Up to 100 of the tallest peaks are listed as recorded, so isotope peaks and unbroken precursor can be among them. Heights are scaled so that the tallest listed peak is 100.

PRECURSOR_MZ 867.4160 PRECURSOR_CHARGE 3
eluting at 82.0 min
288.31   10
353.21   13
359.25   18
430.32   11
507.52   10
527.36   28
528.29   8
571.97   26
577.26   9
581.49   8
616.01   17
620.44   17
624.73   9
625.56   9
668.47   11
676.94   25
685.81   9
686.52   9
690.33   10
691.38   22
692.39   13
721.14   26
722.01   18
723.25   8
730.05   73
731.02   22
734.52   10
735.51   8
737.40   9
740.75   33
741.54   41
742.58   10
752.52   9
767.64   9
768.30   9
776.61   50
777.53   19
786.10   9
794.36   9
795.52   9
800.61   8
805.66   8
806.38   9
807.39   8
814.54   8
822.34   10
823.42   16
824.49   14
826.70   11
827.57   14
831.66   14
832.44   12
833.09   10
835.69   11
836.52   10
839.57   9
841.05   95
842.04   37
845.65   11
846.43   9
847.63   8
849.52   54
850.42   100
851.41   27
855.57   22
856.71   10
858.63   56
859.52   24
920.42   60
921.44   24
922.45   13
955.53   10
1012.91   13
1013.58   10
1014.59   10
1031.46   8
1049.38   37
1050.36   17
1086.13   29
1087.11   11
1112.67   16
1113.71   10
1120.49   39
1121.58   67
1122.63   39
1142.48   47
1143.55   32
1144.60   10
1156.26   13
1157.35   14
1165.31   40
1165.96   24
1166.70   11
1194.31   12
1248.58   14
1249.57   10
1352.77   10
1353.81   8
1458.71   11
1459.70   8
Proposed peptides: {"GRPVVGC(+71.04)C(+57.02)IEPIQAEGGDNFASPR": 0.65, "something else": 0.35}
Measured neutral mass: 2599.226 Da
Peak assignments: y3 (359.25) | y4 (430.32) | b9^2 (507.52) | b10^2 (571.97) | y5 (577.26) | b11^2 (620.44) | y12^2 (624.73) | b12^2 (676.94) | y6 (691.38) | y14^2 (730.05) | b13^2 (740.75) | b14^2 (776.61) | y15^2 (794.36) | y7 (806.38) | b15^2 (841.05) | y9 (920.42) | y9 13C (921.44) | b18^2 (955.53) | b9 (1013.58) | y10-H2O (1031.46) | y10 (1049.38) | y10 13C (1050.36) | b20^2 (1086.13) | y11 (1120.49) | b21^2 (1121.58) | b10 (1142.48) | b10 13C (1143.55) | b22^2 (1165.31) | y22^2 (1194.31) | y12 (1248.58) | y12 13C (1249.57) | b12 (1352.77) | b12 13C (1353.81) | y14 (1458.71) | y14 13C (1459.70)

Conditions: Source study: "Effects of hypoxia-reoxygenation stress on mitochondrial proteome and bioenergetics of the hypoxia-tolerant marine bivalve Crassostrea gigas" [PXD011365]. The biological source of the sample is Magallana gigas. Sample details: material: gill mitochondria; extract: phosphoprotein-enriched mitochondrial proteins. The peptides result from digestion with trypsin. Fragmentation used: CID. Expect fragment mass errors of up to 0.5 m/z.